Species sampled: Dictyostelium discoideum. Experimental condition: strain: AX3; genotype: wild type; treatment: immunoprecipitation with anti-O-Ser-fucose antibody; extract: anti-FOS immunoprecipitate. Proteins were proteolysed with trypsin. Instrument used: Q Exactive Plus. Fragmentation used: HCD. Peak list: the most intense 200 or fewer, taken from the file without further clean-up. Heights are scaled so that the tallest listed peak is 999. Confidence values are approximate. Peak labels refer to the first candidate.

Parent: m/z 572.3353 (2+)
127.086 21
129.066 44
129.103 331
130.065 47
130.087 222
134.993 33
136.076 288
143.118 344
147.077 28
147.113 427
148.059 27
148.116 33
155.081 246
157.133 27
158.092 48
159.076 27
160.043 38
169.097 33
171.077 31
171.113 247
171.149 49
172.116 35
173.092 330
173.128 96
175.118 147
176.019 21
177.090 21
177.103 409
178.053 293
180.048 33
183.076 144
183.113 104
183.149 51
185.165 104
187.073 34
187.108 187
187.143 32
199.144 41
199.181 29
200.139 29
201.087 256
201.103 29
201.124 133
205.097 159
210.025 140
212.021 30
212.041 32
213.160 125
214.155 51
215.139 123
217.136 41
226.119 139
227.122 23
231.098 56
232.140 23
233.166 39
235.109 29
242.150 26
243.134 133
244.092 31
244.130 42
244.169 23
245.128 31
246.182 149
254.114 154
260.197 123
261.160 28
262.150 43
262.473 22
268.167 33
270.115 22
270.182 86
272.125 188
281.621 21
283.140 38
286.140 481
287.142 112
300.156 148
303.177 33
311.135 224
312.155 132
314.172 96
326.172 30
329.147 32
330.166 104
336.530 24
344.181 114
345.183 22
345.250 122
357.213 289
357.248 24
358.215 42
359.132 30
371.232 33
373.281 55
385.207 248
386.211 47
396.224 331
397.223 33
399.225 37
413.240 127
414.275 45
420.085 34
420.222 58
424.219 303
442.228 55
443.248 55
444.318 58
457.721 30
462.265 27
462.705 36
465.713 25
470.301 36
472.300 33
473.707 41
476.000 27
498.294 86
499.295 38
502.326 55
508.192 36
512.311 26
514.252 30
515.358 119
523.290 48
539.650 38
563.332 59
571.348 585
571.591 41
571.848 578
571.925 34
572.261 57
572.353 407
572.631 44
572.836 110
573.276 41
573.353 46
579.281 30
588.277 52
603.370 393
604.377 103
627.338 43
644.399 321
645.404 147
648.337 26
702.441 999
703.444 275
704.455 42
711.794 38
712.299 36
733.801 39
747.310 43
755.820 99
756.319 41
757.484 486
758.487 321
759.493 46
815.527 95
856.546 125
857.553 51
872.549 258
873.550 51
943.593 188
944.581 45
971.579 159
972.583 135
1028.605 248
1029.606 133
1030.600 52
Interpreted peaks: y1 147.113, y2 260.197, y3 373.281, y4 502.326, y5 603.370, y6 702.441, y7 815.527, y8 872.549, y9 943.593, y9²⁺ 472.300, b2 201.087, b3 272.125, b4 329.147, b5 442.228, y1-H2O 129.103, y1-NH3 130.087, b2-H2O 183.076, b3-H2O 254.114, b4-H2O 311.135, b5-H2O 424.219, b6-H2O 523.290, a2 173.092, a3 244.130, parent-H2O²⁺ 563.332, internal-AGI 242.150, internal-GIV 270.182, internal-VTE-H2O 312.155, internal-TEL-H2O 326.172, internal-VTE 330.166, internal-TEL 344.181, internal-GIVT 371.232, internal-IVTE 443.248, y1 13C 148.116, internal-TEL 13C 345.183, y5 13C 604.377, y6 13C 703.444, y8 13C 873.550
Proposed peptide: EAAGIVTELIK
Match confidence: 99%
Other candidates: nothing close
PTMs: none; Chemical formula: C51H90N12O17; Share of listed intensity explained: 32%; Bonds covered: 9 of 10; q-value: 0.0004; Organism: Dictyostelium discoideum; Residues the ladder does not order: E1-A2
Another precursor seems to contribute: IGDVLEAVVVK (2+), giving b2 171.113, y2 246.182, b3 286.140, y3 345.250, b4 385.207, y4 444.318, b5 498.294, y5 515.358, b6 627.338, y6 644.399, y7 757.484, y8 856.546, y9 971.579, y10 1028.605